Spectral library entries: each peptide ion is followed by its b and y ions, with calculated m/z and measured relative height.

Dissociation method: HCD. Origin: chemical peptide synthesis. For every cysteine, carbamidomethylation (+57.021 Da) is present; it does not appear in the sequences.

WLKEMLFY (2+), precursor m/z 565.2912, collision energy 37
182.081 100 y1
300.171 14 b2
329.150 40 y2
428.266 5 b3
557.308 14 b4
688.349 22 b5
801.433 23 b6
830.412 6 y6

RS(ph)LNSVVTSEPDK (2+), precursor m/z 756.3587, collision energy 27
147.113 14 y1
262.140 4 y2
324.107 7 b2
359.193 100 y3
488.235 8 y4
551.234 5 b4
575.267 13 y5
676.315 23 y6
775.383 12 y7
836.403 16 b7
1153.525 34 b10
1188.611 5 y11
1365.605 6 b12

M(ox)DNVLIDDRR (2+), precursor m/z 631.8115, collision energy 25
175.119 11 y1
263.070 6 b2
331.220 64 y2
377.113 6 b3
394.225 2 y6^2
443.759 2 y7^2
446.247 24 y3
476.181 20 b4
500.780 100 y8^2
558.294 2 y9^2
561.274 8 y4
589.265 12 b5
674.358 4 y5
702.349 6 b6
787.442 4 y6
817.376 8 b7
932.403 16 b8
1088.504 3 b9

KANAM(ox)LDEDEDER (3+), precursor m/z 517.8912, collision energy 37
175.119 29 y1
200.139 2 b2
266.631 10 b5^2
304.162 100 y2
314.182 12 b3
380.687 3 b7^2
385.219 49 b4
419.188 27 y3
532.255 56 b5
548.231 44 y4
645.339 12 b6
663.258 55 y5
760.366 8 b7
792.301 44 y6
907.328 21 y7
1020.412 5 y8